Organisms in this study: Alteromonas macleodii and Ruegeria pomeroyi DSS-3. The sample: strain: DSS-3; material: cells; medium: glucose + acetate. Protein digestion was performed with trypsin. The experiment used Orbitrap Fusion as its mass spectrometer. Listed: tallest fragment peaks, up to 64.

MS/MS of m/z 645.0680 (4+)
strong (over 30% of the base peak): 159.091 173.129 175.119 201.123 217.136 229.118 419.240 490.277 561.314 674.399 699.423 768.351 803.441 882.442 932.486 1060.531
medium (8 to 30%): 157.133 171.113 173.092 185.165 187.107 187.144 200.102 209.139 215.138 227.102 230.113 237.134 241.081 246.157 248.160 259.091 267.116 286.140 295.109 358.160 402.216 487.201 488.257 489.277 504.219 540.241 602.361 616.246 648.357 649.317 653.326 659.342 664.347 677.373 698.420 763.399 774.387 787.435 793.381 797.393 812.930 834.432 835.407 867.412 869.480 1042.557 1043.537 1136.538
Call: HVDSTLDVYMVKEPEWTDALTK
Confidence: 99%
PTMs: none; Elemental formula: C115H177N27O38S; Theoretical neutral mass: 2576.2469 Da; Bonds covered: 11 of 21; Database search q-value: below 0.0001; From protein: Solute-binding protein SPO1773 (dctP, Q5LSJ5); Protein positions: 264-285; Precursor neutral mass: 2576.243 Da; Order not shown by the fragments: H1-V2, D3-T5, M10-V11, K12-E13, P14-E15, T17-L20, T21-K22
Interpreted peaks:
248.160  y2
648.357  y6
834.432  y7
1060.531  y9
659.342  y11++
774.387  y13++
237.134  b2
540.241  b5
653.326  b6
768.351  b7
867.412  b8
209.139  a2
159.091  W immonium